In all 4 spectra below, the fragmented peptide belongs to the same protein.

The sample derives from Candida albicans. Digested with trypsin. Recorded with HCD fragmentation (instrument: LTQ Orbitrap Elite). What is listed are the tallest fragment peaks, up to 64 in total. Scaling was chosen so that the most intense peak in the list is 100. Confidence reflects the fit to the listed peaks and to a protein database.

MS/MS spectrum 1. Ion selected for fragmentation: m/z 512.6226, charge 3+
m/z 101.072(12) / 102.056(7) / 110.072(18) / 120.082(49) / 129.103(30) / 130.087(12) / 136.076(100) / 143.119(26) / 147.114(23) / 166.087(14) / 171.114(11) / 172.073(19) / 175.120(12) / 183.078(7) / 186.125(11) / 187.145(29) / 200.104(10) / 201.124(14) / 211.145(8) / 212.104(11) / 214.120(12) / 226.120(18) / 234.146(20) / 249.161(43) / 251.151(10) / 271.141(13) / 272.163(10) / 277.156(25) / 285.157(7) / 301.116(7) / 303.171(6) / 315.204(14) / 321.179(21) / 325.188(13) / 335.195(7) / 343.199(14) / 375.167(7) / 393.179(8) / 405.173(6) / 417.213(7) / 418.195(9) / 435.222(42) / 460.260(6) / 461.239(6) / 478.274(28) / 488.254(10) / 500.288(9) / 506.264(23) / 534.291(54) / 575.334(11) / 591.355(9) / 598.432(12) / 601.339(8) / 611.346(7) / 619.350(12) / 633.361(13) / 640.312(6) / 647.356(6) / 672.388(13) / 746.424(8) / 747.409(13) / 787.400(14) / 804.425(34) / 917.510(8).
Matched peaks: y1 +K 147.114; y2 +S 234.146; y3 +S 321.179; y4 +N 435.222; y5 +V 534.291; y6 +V 633.361; y7 +N 747.409; y8 +G 804.425; y9 +I 917.510; b2 +IY 277.156; b5 +ATG 506.264; b6 +I 619.350; y1-H2O 129.103; y1-NH3 130.087; y3-H2O 303.171; y4-H2O 417.213; y4-NH3 418.195; y8-NH3 787.400; b5-H2O 488.254; b6-H2O 601.339; a2 249.161; a6 591.355; internal GI-CO 143.119; internal GI 171.114; internal GN 172.073; internal NV-CO 186.125; internal NV 214.120; internal GNV 271.141; internal TGI 272.163; internal IGN 285.157; internal ATGI 343.199; internal YATG 393.179; imm(Y) 136.076
Candidates, best first:
1. IYATGIIGNVVNSSK (confident)

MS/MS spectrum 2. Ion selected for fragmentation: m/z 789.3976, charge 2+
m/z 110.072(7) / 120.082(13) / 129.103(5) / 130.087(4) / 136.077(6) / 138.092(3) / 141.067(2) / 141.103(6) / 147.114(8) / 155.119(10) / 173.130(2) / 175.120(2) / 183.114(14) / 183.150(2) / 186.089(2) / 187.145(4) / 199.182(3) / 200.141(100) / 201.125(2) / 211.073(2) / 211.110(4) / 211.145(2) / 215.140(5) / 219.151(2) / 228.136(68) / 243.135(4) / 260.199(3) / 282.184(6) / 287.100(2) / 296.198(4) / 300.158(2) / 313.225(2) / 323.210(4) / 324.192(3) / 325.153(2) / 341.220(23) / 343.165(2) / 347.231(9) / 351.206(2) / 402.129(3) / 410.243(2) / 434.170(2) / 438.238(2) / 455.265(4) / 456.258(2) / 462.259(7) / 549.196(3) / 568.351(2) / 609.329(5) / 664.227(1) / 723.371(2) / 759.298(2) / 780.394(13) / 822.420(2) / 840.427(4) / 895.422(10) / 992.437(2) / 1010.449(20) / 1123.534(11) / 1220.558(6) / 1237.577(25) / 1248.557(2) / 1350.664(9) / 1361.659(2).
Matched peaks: y1 +K 147.114; y2 +I 260.199; y3 +S 347.231; y4 +D 462.259; y5 +F 609.329; y6 +N 723.371; y7 +G 780.394; y8 +D 895.422; y9 +D 1010.449; y10 +L 1123.534; y11 +N 1237.577; y12 +I 1350.664; b2 +NL 228.136; b3 +I 341.220; b4 +N 455.265; b5 +L 568.351; y1-H2O 129.103; y1-NH3 130.087; y9-H2O 992.437; y11-NH3 1220.558; b2-NH3 211.110; b3-H2O 323.210; b3-NH3 324.192; b4-NH3 438.238; a2 200.141; a3 313.225; internal SI-CO 173.130; internal SI-H2O 183.114; internal SI 201.125; internal DGN 287.100; internal NLD 343.165; internal DDGN 402.129; internal DGNF 434.170; imm(F) 120.082
Candidates, best first:
1. NLINLDDGNFDSIK (confident)

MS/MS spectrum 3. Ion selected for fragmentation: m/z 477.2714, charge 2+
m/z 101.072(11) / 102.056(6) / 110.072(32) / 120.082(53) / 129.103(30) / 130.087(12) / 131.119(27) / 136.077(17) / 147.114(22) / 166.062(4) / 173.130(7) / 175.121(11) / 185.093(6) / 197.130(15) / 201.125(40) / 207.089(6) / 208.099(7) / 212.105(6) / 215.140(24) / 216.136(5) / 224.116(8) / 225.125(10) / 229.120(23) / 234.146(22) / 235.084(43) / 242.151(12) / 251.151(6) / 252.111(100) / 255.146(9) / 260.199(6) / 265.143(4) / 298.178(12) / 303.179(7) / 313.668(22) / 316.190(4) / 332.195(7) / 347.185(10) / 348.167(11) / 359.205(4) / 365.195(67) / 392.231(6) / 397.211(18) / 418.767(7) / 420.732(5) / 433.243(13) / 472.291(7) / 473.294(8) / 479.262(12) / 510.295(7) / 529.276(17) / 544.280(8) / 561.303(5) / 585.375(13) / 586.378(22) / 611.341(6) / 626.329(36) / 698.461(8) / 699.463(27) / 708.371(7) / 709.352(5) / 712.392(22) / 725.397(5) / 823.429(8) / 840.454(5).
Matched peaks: y1 +K 147.114; y2 +S 234.146; y3 +Y 397.211; y4 +L 510.295; y5 +T 611.341; y6 +T 712.392; y7 +Q 840.454; y7(2+) 420.732; b2 +LQ 242.151; y1-H2O 129.103; y1-NH3 130.087; y2-H2O 216.136; y7-NH3 823.429; b2-NH3 225.125; imm(Q) 101.072; imm(Y) 136.077
Candidates, best first:
1. LQTTLYSK (confident)

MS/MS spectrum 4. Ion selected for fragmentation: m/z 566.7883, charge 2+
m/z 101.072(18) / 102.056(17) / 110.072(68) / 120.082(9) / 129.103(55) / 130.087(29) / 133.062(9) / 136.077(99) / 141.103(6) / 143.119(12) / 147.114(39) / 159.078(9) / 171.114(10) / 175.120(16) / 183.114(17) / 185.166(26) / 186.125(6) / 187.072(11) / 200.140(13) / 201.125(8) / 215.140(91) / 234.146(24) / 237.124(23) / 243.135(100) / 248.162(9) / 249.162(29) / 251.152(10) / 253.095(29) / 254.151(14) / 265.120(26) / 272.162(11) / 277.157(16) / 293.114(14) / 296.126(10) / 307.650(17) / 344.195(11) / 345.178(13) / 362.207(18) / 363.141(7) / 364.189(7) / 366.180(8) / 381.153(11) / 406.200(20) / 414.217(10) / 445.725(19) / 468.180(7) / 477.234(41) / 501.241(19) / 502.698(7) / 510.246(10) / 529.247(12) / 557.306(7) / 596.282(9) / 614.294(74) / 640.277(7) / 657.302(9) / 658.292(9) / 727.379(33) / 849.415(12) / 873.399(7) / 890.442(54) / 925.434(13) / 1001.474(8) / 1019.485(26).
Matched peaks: y1 +K 147.114; y2 +S 234.146; y3 +Q 362.207; y4 +D 477.234; y5 +H 614.294; y5(2+) 307.650; y6 +L 727.379; y6(2+) 364.189; y7 +Y 890.442; y7(2+) 445.725; y8 +E 1019.485; y8(2+) 510.246; b2 +IE 243.135; b3 +Y 406.200; y1-H2O 129.103; y1-NH3 130.087; y3-H2O 344.195; y3-NH3 345.178; y5-H2O 596.282; y8-H2O 1001.474; y8-H2O(2+) 501.241; a2 215.140; internal YL-CO 249.162; internal LH 251.152; internal HD 253.095; internal EY-CO 265.120; internal YL 277.157; internal EY 293.114; internal LHD 366.180; internal HDQ 381.153; internal YLH 414.217; internal YLHD 529.247; imm(Q) 101.072; imm(E) 102.056; imm(H) 110.072; imm(Y) 136.077
Candidates, best first:
1. IEYLHDQSK (confident)

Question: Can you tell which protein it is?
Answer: Sam51p (SAM51, A0A1D8PN01).

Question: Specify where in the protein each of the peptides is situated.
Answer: NLINLDDGNFDSIK (240-253), IEYLHDQSK (273-281), LQTTLYSK (392-399), IYATGIIGNVVNSSK (428-442).

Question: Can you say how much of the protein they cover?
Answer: 9% of the sequence (46 out of 508 residues).